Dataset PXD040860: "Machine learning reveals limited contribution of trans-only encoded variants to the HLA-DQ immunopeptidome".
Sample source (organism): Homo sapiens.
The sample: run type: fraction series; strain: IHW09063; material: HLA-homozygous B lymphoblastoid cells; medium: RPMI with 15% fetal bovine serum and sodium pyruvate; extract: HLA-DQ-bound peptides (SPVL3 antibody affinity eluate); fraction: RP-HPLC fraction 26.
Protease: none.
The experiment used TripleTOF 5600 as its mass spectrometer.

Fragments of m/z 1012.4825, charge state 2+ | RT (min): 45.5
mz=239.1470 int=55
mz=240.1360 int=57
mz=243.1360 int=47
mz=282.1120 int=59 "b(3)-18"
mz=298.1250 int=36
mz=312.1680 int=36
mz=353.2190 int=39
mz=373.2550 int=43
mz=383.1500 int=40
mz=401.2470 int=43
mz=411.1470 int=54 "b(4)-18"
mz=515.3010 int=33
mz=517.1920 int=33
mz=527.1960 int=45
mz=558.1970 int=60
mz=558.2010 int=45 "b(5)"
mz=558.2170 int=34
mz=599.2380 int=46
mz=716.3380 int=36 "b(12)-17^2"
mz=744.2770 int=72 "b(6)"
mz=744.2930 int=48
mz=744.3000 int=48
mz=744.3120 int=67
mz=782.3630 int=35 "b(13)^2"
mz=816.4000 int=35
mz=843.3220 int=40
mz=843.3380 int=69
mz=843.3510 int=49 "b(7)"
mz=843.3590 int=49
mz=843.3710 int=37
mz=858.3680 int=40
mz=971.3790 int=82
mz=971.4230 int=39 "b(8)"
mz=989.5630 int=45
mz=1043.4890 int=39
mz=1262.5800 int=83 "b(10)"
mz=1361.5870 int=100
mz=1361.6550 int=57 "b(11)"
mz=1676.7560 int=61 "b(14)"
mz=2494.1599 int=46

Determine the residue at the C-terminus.
That is serine (S).

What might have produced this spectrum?
* DPSEEWVQKYVSDLELS | confident

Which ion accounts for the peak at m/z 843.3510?
mz=843.3510; ion=b(7); description=the first 7 residues (DPSEEWV), charge 1+

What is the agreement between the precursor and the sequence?
Compared with the calculated m/z (1012.4784), the error amounts to +4.1 ppm.